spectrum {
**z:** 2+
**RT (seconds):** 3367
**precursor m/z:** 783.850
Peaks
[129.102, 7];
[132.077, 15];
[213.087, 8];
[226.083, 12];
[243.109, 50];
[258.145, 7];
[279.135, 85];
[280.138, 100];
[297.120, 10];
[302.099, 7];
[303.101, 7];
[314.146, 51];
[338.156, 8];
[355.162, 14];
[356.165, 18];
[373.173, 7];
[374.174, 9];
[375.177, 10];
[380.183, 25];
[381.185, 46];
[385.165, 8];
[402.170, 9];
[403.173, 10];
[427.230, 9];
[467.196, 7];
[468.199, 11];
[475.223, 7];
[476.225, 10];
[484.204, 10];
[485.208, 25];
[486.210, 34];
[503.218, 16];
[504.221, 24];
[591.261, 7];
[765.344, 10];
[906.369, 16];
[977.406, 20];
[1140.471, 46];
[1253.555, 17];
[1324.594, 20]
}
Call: NQAIYAAEDEDEAK
Confidence: probable, 90%
Close rivals: none
Theoretical neutral mass: 1565.6845 Da; Intensity explained: 33%; Cleavages seen: 6 of 13; Order taken from the database: N1-Q2, A7-D9, E10-K14
Fragment annotation:
b3+: 314.146
b2+: 243.109
y10+: 1140.471
y12+: 1324.594
y9+: 977.406
y11+: 1253.555
y8+: 906.369
b2-NH3+: 226.083
b3-NH3+: 297.120
b4+: 427.230
y1-H2O+: 129.102
y5+: 591.261

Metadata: Automated in-StageTip (PreOmics iST) lysis, reduction and alkylation at 95 °C, trypsin/LysC digestion; eukaryotic peptides fractionated into 8 high-pH reversed-phase fractions; nanoLC on uPAC micropillar columns, label-free DDA on Q Exactive HF-X. Proteins were cut into peptides with trypsin. Precursors were fragmented using HCD.